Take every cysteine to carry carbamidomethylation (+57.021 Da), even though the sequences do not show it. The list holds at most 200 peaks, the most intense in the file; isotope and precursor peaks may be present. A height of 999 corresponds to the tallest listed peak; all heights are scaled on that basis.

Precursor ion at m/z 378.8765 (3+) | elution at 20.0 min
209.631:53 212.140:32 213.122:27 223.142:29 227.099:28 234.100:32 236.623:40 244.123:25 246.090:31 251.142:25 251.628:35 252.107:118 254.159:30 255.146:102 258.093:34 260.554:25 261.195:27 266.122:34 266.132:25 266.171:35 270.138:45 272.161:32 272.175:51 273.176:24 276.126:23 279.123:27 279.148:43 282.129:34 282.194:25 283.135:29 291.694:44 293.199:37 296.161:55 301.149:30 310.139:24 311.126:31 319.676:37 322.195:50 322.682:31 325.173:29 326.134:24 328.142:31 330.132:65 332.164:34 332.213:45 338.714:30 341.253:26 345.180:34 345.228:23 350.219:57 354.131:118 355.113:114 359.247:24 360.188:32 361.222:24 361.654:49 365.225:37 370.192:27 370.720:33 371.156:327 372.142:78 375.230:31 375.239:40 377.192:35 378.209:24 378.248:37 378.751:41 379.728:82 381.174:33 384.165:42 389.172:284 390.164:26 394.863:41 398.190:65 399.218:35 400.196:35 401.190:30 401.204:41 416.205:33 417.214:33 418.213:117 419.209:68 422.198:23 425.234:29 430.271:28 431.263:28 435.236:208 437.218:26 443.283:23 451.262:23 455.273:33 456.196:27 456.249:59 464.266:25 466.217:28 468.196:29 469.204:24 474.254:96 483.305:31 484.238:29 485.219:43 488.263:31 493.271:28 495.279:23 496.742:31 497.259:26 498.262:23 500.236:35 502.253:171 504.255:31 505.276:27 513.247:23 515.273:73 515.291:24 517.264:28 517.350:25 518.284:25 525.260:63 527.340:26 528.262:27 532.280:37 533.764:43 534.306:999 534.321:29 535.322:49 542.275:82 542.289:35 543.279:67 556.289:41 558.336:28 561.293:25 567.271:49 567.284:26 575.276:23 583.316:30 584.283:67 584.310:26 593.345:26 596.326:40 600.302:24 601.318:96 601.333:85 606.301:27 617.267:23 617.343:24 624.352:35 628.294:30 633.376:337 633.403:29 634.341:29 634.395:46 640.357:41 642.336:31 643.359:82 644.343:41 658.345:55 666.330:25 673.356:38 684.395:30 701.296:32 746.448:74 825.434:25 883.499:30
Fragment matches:
272.18: y(2) +PR
435.24: y(3) +Y
534.31: y(4) +V
633.38: y(5) +V
746.45: y(6) +I
883.50: y(7) +H
252.11: b(2) +NH
389.17: b(3) +H
502.25: b(4) +I
251.63: b(4)^2
601.32: b(5) +V
254.16: y(2)-18
255.15: y(2)-17
418.21: y(3)-17
365.23: y(6)-17^2
234.10: b(2)-18
371.16: b(3)-18
372.14: b(3)-17
484.24: b(4)-18
485.22: b(4)-17
583.32: b(5)-18
584.28: b(5)-17
350.22: HIV internal
Candidate sequences:
- NHHIVVYPR [0.99]
Monoisotopic mass: 1133.6094 Da | Intensity explained: 40% | Backbone bonds with an ion: 6 of 8 | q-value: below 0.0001 | Protein: Probable nicotinate-nucleotide adenylyltransferase (nadD, A0A3M7TBE6) | Position in protein: 125-133 | Species: Chryseobacterium nematophagum | Measured neutral mass: 1133.608 Da

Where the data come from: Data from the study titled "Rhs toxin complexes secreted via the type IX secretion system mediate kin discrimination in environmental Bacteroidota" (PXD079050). Taxonomy: Chryseobacterium nematophagum. Experimental condition: material: culture supernatant (secreted proteins); time: overnight culture; extract: TCA precipitation. The peptides result from digestion with trypsin. MS used: timsTOF HT.